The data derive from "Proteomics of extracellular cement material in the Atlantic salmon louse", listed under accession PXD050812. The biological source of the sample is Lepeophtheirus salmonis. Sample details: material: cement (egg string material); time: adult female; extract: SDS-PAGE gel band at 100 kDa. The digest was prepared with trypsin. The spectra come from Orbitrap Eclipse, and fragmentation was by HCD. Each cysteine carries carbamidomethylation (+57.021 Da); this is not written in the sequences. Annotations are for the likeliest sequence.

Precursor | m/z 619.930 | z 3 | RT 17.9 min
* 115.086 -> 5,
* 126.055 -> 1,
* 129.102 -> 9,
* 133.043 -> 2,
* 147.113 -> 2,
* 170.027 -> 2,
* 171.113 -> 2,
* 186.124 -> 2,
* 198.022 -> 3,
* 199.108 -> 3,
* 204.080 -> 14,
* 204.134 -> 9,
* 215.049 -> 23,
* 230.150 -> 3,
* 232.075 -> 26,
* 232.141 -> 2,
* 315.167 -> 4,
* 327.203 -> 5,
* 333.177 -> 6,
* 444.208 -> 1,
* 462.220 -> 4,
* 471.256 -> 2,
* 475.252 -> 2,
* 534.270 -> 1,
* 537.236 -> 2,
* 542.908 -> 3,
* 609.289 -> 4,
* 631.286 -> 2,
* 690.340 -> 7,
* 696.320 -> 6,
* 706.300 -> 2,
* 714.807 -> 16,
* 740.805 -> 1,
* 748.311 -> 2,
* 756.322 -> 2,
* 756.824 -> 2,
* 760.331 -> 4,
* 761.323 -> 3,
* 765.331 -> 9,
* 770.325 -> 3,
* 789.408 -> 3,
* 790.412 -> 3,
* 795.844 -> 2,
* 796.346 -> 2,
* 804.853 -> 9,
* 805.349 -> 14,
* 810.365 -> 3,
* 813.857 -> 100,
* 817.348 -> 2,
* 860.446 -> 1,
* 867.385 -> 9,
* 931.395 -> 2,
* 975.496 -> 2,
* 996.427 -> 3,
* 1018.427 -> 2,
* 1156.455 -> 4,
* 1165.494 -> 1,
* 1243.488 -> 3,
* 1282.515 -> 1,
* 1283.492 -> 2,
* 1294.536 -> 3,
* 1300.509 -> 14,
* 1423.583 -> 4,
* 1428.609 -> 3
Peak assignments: 147.11 -> y_1 +K, 204.13 -> y_2 +G, 333.18 -> y_3 +E, 462.22 -> y_4 +E, 609.29 -> y_5 +F, 696.32 -> y_6 +S, 810.37 -> y_7 +N, 867.39 -> y_8 +G, 996.43 -> y_9 +E, 1156.46 -> y_10 +C, 1243.49 -> y_11 +S, 1300.51 -> y_12 +G, 1428.61 -> y_13 +K, 714.81 -> y_13^2, 765.33 -> y_14^2 +T, 813.86 -> y_15^2 +P, 542.91 -> y_15^3, 232.08 -> b_2 +AC, 129.10 -> y_1-18, 186.12 -> y_2-18, 315.17 -> y_3-18, 444.21 -> y_4-18, 1283.49 -> y_12-17, 706.30 -> y_13-17^2, 756.32 -> y_14-18^2, 756.82 -> y_14-17^2, 804.85 -> y_15-18^2, 805.35 -> y_15-17^2, 204.08 -> a_2, 171.11 -> internal-PT-28, 199.11 -> internal-PT, 230.15 -> internal-TK, 327.20 -> internal-PTK, 471.26 -> internal-PTKGS, 631.29 -> internal-PTKGSC, 133.04 -> imm C(cam)
Likeliest peptide: ACPTKGSCEGNSFEEGK [confident]
Formula: C74H116N22O30S2
Calculated monoisotopic mass: 1856.7669 Da
Matched intensity: 77%
Bonds covered: 15 of 16
Neutral mass: 1856.768 Da
Likely also present: SKHDIQATNAVSQAQEK (3+), giving 475.25 -> y_4, 690.34 -> y_6, 789.41 -> y_7, 860.45 -> y_8